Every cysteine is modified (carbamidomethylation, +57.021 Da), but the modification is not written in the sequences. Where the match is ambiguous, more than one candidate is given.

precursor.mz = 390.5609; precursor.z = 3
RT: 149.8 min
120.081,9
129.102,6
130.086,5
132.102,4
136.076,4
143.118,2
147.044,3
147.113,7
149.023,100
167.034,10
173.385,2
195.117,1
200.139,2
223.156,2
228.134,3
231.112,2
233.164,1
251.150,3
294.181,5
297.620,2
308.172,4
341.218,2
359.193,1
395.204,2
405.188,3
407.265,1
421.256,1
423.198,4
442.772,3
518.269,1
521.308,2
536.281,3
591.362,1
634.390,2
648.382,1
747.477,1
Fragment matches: y1 +K (147.113), y2 +F (294.181), y3 +L (407.265), y4 +N (521.308), y5 +I (634.390), y6 +I (747.477), y7²⁺ +H (442.772), b4 (423.198), b5 +I (536.281), y1-H2O (129.102), y1-NH3 (130.086), b4-H2O (405.188), b5-H2O (518.269), a4 (395.204), GIH internal (308.172), IIN internal (341.218), GIHI internal (421.256), Imm-F (120.081)
Peptide call: N(deam)GIHIINLFK (prob. 98%)
PTMs: deamidation on N1; Theoretical neutral mass: 1168.6604 Da; Mass error: +0.4 ppm; Intensity explained: 30%; Bond coverage: 7 of 9; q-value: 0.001

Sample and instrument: Sample conditions: organism: human gut microbiota; material: fecal microbes (stool). Enzyme used for proteolysis: trypsin. The spectra come from Orbitrap Fusion, and fragmentation was by HCD.